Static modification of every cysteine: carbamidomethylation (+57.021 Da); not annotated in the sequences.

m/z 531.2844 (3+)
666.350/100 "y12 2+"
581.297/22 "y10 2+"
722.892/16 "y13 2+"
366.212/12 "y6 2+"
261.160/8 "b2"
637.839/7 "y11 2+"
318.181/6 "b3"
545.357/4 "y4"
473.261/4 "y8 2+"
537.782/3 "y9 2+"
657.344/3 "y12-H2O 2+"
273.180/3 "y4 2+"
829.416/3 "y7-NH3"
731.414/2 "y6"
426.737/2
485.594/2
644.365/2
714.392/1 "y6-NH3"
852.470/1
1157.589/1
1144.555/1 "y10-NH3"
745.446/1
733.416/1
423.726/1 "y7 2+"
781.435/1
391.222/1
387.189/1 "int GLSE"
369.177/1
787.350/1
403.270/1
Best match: FLGLSEVDADTLRR
How sure: firm, 99%
Competing matches: n/a
PTMs: none | Molecular formula: C69H114N20O23 | Theoretical neutral mass: 1590.8366 Da | Cleavages seen: 9 of 13 | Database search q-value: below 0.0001 | Protein's organism: Myxococcus xanthus | Stretches of unproven order: A9-D10, T11-R14

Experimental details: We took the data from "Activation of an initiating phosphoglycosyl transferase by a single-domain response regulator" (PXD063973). Sampled organism(s): Myxococcus xanthus DK 1622. Recorded for this sample: strain: DK1622 background; material: cells. Proteins were subjected to digestion with trypsin. Acquisition: HCD on Orbitrap Exploris 480.